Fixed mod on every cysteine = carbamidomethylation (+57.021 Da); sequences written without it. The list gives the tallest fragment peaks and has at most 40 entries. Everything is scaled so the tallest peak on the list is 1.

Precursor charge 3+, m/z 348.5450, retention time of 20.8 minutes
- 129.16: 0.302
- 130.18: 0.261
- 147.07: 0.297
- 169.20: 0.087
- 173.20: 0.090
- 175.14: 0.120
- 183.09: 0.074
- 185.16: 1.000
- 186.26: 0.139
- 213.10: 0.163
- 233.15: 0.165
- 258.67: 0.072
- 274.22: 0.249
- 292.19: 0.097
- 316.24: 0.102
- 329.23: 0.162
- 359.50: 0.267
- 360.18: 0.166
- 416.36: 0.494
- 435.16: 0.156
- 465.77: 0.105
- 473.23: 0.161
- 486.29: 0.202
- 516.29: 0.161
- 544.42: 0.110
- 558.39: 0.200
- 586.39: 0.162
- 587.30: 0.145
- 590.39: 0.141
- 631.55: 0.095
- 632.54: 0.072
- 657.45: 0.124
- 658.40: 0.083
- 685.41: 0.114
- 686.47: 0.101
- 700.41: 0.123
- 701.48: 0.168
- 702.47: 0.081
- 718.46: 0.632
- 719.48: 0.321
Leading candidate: LVLSDRNVK [0.99]
Modified residues: none
Calculated monoisotopic mass: 1042.6135 Da
Share of listed intensity explained: 49%
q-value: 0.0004
Source protein: Succinate--CoA ligase [ADP-forming] subunit beta (mtkA, A0A1S1P402)
Species: Methylorubrum extorquens
Residues whose order the peaks leave open: N7-V8
Marked peaks: y1+ (147.07), y3+ (360.18), y4+ (516.29), y4++ (258.67), y5++ (316.24), y6+ (718.46), y7++ (416.36), y8++ (465.77), b2+ (213.10), y1-H2O+ (129.16), a2+ (185.16), y6+ 13C (719.48)

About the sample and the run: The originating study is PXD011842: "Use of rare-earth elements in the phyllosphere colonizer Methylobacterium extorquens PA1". Sample from Methylorubrum extorquens PA1. Experimental condition: strain: PA1; material: bacterial cells. Digestion protease: trypsin. MS/MS on Orbitrap Fusion, fragmentation by HCD. MS2 resolution: low (0.5 m/z tolerance).